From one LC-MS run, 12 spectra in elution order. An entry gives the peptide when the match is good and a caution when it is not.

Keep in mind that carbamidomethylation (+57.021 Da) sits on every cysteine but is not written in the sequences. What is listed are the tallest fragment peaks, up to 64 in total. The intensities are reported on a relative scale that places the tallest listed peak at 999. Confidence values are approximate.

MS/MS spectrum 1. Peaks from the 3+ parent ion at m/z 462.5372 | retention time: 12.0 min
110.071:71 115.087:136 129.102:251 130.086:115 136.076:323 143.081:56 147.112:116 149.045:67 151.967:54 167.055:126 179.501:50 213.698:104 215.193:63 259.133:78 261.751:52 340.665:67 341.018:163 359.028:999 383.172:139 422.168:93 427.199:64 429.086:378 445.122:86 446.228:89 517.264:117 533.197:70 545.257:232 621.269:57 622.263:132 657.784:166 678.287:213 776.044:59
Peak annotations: 129.102 is y1-H2O, 130.086 is y1-NH3, 136.076 is Y immonium, 147.112 is y1, 545.257 is b4, 621.269 is y5, 678.287 is y6
Candidate sequences:
- VCVWYGGQECK (0.90)

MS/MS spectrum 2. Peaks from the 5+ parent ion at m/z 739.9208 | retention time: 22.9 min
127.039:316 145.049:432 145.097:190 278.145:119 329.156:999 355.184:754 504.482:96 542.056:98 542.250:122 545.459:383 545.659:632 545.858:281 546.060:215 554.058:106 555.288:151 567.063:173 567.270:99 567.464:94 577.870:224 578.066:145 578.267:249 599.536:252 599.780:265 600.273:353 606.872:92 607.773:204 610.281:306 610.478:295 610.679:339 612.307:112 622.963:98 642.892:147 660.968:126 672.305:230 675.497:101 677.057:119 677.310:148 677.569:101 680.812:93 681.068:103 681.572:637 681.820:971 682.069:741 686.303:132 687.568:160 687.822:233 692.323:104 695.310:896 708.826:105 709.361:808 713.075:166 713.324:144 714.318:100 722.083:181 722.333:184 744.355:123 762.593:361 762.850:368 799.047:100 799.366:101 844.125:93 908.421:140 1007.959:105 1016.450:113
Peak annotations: -
Candidate sequences: no reliable match

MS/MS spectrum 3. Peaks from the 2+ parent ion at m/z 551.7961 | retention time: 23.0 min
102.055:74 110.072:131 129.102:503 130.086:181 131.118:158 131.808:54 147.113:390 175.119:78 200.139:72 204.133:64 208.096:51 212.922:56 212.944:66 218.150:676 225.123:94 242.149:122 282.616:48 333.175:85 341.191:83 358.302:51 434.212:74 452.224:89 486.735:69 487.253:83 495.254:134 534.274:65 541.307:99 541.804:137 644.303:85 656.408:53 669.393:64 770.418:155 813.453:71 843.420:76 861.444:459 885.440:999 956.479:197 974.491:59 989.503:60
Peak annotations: 129.102 is y1-H2O, 130.086 is y1-NH3, 147.113 is y1, 200.139 is y2-H2O, 218.150 is y2, 225.123 is b2-NH3, 242.149 is b2, 333.175 is y3, 486.735 is y9-NH3(2+), 495.254 is y9(2+), 770.418 is b7, 843.420 is y8-H2O, 861.444 is y8, 885.440 is b8, 956.479 is b9, 989.503 is y9
Candidate sequences:
- LQGTRVDDAK (0.85)

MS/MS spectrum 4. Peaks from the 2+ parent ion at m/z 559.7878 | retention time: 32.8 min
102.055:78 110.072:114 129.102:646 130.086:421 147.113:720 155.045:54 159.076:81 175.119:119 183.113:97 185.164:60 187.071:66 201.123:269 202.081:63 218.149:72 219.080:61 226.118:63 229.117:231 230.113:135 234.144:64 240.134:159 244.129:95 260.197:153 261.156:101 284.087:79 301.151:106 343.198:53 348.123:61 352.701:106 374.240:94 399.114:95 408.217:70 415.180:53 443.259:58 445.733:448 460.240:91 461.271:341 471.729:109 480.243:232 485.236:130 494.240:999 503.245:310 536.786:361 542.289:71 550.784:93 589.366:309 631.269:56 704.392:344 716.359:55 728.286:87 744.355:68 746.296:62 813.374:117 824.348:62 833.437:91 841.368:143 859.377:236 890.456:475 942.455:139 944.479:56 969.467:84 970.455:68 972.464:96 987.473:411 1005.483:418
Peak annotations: -
Candidate sequences: unidentified

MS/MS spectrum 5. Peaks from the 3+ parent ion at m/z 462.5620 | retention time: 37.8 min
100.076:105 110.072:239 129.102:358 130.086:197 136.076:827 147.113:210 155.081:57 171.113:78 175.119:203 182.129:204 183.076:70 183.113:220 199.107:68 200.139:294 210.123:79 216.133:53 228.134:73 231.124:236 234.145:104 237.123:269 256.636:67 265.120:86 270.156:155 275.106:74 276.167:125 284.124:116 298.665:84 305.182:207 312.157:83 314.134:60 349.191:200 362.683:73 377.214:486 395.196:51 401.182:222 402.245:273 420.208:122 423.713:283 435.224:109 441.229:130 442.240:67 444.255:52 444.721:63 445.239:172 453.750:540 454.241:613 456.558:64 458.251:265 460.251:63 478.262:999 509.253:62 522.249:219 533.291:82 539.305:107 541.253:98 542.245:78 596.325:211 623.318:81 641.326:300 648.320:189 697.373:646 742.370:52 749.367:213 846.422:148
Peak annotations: -
Candidate sequences: none found

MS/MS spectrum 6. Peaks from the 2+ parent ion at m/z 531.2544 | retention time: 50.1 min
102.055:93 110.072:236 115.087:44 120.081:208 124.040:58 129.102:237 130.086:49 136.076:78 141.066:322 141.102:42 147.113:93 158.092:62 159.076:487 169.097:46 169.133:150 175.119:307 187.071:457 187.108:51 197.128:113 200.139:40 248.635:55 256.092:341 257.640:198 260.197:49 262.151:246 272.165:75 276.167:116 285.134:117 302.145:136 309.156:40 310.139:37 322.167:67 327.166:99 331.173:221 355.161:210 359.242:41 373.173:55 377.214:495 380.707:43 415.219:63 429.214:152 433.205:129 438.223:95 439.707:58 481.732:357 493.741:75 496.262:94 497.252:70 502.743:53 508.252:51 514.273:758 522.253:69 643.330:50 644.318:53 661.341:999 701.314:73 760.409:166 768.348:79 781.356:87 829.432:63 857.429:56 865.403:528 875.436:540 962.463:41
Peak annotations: -
Candidate sequences: no confident match

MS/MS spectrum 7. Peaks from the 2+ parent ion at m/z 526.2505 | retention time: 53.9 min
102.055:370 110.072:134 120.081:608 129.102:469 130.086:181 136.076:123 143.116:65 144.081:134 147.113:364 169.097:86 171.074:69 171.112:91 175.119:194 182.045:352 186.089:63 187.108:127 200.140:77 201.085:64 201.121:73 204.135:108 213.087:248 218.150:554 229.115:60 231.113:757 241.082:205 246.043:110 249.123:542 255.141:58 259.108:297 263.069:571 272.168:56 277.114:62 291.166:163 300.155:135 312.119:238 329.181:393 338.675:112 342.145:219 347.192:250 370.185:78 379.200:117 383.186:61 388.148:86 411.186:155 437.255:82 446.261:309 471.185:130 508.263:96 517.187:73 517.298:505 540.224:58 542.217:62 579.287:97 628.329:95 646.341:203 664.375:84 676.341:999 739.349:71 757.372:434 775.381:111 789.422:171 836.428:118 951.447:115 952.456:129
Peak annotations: -
Candidate sequences: unidentified

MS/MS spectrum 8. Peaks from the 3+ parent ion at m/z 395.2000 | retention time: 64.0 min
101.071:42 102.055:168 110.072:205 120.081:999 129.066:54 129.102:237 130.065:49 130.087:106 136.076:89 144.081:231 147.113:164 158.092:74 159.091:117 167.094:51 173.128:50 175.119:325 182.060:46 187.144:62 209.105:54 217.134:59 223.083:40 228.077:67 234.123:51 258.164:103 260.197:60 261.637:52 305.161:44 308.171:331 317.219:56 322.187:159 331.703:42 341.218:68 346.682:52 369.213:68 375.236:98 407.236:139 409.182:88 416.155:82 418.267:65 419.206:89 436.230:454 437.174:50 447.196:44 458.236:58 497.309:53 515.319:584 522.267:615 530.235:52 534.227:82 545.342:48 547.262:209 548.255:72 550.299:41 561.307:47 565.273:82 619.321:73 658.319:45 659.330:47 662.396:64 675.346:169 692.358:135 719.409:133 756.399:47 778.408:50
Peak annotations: -
Candidate sequences: no reliable match

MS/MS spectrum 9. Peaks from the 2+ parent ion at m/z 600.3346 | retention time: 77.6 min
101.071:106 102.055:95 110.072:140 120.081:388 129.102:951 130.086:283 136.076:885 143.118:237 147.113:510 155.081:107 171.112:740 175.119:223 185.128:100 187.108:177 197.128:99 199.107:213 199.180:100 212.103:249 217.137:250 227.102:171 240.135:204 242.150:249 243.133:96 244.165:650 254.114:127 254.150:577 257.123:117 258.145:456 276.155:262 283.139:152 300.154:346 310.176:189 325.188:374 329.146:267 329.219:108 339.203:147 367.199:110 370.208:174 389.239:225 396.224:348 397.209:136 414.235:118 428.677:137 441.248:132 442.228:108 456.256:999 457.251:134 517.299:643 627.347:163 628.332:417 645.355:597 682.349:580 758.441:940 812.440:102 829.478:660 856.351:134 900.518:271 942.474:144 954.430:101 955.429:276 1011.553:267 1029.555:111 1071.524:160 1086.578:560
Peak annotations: -
Candidate sequences: not identified

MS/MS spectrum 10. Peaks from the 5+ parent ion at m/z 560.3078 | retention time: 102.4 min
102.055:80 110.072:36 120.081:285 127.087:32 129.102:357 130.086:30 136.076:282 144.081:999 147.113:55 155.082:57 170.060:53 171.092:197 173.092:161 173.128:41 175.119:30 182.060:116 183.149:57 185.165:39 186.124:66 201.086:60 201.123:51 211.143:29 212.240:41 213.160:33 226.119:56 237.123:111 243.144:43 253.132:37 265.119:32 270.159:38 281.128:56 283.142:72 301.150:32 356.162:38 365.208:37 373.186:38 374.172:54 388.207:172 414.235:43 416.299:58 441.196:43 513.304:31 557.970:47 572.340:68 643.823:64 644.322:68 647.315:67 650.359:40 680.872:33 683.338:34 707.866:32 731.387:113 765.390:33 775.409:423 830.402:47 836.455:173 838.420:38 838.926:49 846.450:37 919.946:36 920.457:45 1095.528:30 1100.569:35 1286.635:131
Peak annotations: -
Candidate sequences: no reliable match

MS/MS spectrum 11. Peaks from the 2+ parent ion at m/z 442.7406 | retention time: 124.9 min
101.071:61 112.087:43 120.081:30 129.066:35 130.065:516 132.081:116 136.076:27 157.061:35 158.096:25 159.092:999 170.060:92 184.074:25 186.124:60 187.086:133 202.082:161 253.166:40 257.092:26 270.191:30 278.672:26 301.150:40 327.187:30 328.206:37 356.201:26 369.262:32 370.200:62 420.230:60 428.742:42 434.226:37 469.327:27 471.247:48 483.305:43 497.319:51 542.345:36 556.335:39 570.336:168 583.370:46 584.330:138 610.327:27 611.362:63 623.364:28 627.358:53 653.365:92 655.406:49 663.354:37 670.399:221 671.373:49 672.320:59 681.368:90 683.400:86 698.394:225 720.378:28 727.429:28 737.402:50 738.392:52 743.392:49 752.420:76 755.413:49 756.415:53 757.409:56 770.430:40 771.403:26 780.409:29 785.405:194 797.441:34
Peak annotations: 112.087 is R-NH3 immonium, 159.092 is W immonium, 434.226 is precursor-NH3(2+), 570.336 is y6, 681.368 is y8-NH3, 698.394 is y8
Candidate sequences:
- WGAGPALGR (0.45)

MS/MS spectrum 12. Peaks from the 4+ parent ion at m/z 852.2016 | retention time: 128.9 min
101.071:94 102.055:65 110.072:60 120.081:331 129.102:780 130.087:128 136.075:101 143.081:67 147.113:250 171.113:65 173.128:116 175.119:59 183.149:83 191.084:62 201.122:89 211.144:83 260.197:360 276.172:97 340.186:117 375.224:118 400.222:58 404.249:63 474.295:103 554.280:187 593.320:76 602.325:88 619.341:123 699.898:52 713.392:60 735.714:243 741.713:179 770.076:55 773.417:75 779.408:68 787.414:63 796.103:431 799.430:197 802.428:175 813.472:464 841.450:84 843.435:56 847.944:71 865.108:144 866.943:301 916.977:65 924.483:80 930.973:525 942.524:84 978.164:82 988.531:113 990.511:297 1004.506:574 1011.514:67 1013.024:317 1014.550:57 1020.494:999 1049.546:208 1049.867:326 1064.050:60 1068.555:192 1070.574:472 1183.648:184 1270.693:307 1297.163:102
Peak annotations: -
Candidate sequences: unassigned

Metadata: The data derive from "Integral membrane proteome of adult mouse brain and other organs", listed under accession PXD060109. Organism of origin: Mus musculus. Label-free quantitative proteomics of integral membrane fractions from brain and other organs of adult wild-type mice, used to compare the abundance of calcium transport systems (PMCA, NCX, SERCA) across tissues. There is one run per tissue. Recorded for this sample: genotype: wild type; material: heart; extract: integral membrane fraction (carbonate-extracted); time: adult. Digest: trypsin.